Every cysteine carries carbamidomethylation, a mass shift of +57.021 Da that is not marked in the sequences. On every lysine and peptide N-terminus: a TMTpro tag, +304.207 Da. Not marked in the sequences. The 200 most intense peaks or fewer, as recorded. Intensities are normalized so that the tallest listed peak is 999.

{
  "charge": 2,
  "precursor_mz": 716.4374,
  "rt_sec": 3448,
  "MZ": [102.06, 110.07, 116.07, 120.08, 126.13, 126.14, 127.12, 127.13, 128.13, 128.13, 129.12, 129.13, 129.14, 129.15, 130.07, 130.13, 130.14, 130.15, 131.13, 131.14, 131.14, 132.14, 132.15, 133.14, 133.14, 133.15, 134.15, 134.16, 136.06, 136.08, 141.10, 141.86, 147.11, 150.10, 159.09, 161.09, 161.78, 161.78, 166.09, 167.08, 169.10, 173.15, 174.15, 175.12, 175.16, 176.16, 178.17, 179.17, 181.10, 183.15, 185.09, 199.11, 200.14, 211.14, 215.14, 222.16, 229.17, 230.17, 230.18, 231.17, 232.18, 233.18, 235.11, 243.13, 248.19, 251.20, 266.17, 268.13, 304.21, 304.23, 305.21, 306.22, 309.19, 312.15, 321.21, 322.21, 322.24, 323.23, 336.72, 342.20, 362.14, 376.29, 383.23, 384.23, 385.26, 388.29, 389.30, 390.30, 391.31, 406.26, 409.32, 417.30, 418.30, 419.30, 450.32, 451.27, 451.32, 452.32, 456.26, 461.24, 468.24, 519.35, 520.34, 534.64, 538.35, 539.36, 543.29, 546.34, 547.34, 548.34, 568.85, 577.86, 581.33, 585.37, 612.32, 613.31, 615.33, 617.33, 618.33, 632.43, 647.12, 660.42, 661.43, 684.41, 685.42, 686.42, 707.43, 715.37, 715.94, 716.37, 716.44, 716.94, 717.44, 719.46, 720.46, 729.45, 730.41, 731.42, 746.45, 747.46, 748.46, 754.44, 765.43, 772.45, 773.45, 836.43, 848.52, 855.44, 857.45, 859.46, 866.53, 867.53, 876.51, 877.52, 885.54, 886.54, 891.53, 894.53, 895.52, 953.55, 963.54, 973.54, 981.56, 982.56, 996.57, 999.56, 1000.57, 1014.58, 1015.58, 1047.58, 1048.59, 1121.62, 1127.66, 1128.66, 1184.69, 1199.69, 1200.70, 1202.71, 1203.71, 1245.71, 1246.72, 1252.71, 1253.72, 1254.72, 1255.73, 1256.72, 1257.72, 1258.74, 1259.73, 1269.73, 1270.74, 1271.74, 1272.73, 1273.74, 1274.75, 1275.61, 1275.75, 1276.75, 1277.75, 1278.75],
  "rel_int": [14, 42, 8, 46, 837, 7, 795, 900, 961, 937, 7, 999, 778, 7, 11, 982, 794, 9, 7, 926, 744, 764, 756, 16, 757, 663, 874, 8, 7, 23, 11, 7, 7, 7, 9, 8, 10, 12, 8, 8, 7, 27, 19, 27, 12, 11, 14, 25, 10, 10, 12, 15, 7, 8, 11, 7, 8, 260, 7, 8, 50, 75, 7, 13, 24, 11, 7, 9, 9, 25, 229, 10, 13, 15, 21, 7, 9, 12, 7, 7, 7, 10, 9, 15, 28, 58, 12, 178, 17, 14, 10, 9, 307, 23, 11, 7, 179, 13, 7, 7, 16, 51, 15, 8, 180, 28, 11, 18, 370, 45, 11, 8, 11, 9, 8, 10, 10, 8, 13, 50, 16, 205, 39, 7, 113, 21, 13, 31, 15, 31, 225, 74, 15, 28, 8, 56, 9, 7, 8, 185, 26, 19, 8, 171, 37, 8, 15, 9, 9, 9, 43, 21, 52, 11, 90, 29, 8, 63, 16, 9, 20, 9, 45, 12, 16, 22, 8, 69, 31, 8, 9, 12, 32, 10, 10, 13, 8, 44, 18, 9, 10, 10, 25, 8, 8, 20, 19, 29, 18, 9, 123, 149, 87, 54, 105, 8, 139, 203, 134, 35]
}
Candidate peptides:
#1 LELSFSK - very high
Mods: only the fixed ones
Elemental formula: C54[13C]14H112N10[15N]4O18
Matched intensity: 85%
Bond coverage: 6 of 6
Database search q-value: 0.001
Source protein: N-myc-interactor (NMI, Q13287)
Protein positions: 177-183
Organism: Homo sapiens
Precursor neutral mass: 1430.860 Da
Residues whose order the peaks leave open: none
Fragment matches: 102.06 = E immonium, 120.08 = F immonium, 126.13 = reporter ion, 127.12 = reporter ion, 127.13 = reporter ion, 128.13 = reporter ion, 128.13 = reporter ion, 129.13 = reporter ion, 129.14 = reporter ion, 130.13 = reporter ion, 130.14 = reporter ion, 131.14 = reporter ion, 131.14 = reporter ion, 132.14 = reporter ion, 132.15 = reporter ion, 133.14 = reporter ion, 133.14 = reporter ion, 133.15 = reporter ion, 134.15 = reporter ion, 215.14 = internal EL-CO, 235.11 = internal SF, 243.13 = internal EL, 305.21 = tag ion, 306.22 = tag ion isotope, 390.30 = a1, 391.31 = a1 isotope, 418.30 = b1, 419.30 = b1 isotope, 451.32 = y1, 452.32 = y1 isotope, 519.35 = a2, 520.34 = y2-H2O, 538.35 = y2, 539.36 = y2 isotope, 547.34 = b2, 548.34 = b2 isotope, 632.43 = a3, 660.42 = b3, 661.43 = b3 isotope, 685.42 = y3, 686.42 = y3 isotope, 707.43 = p-H2O^2, 716.44 = p^2, 716.94 = p^2 isotope, 717.44 = p^2 2nd isotope, 719.46 = a4, 729.45 = b4-H2O, 747.46 = b4, 748.46 = b4 isotope, 754.44 = y4-H2O, 772.45 = y4, 773.45 = y4 isotope, 866.53 = a5, 867.53 = a5 isotope, 876.51 = b5-H2O, 877.52 = b5-H2O isotope, 885.54 = y5, 886.54 = y5 isotope, 894.53 = b5, 895.52 = b5 isotope, 963.54 = b6-H2O, 981.56 = b6, 982.56 = b6 isotope, 996.57 = y6-H2O, 1014.58 = y6, 1015.58 = y6 isotope

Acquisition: Sample source (organism): Homo sapiens. Sample details: strain: PC3; fraction: 17. Digestion: trypsin. Recorded with HCD fragmentation (instrument: Q Exactive).